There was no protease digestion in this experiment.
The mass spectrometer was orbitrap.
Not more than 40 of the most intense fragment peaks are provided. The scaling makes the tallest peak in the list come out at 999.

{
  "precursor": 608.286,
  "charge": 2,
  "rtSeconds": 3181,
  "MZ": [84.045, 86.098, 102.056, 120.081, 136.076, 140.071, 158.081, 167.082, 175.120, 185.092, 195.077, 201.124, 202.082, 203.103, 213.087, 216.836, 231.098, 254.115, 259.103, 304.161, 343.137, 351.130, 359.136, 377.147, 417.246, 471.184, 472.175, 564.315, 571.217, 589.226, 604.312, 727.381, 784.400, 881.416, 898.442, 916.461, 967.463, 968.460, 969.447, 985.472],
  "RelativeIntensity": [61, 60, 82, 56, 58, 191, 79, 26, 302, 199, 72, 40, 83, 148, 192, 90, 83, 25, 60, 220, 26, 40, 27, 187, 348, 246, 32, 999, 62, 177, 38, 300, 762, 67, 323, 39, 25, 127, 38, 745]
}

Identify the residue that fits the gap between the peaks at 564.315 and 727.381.
Delta = 163.066; match: tyrosine (Y) (residue mass 163.063).

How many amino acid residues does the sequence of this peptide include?
It contains 10 residues.

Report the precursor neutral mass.
Mass (neutral) 1214.557 Da, computed as (m/z − 1.00728) × 2.

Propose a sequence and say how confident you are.
ETSNGYFLER
P(correct): 99%

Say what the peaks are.
y1 (175.12), y2 (304.16), y3 (417.25), y4 (564.32), y5 (727.38), y6 (784.40), y7 (898.44), y8 (985.47), b2 (231.10), y7-NH3 (881.42), y8-H2O (967.46), y8-NH3 (968.46), b2-H2O (213.09), b5-H2O (471.18), a1 (102.06), a2 (203.10), int(SN) (202.08), int(SNG) (259.10), Imm-E-H2O (84.05), Imm-L/I (86.10), Imm-F (120.08), Imm-Y (136.08)

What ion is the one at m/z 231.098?
Assignment for m/z 231.098: b2, i.e. the first 2 residues (ET), charge 1+.

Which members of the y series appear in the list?
y1, y2, y3, y4, y5, y6, y7 and y8.

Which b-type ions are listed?
b2.

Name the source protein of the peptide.
Ubiquitin carboxyl-terminal hydrolase 9X (USP9X, Q93008), residues 2450 to 2459.